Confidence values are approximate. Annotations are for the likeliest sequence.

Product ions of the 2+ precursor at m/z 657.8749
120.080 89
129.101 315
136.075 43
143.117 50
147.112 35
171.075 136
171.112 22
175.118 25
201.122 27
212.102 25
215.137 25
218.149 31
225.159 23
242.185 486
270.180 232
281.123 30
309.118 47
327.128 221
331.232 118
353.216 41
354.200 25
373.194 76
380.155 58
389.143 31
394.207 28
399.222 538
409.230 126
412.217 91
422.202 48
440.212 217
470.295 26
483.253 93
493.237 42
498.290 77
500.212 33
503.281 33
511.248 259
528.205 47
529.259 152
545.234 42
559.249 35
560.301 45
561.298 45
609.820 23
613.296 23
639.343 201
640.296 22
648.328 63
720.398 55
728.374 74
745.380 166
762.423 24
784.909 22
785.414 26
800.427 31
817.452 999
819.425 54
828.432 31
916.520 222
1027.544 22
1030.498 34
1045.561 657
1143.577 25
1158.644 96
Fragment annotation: 175.118 [y1], 720.398 [y6], 817.452 [y7], 409.230 [y7²⁺], 916.520 [y8], 1045.561 [y9], 1158.644 [y10], 270.180 [b2], 399.222 [b3], 498.290 [b4], 800.427 [y7-NH3], 1027.544 [y9-H2O], 129.101 [a1], 242.185 [a2], 470.295 [a4], 136.075 [Y immonium]
Proposed sequence: (cam)-VLEVPPVVYSR
Conf.: favoured
Also possible: none found
Measured neutral mass: 1313.735 Da

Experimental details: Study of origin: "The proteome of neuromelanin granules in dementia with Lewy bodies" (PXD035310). Species: Homo sapiens. For digestion, trypsin was used. Instrument and fragmentation method: Orbitrap Fusion Lumos, HCD.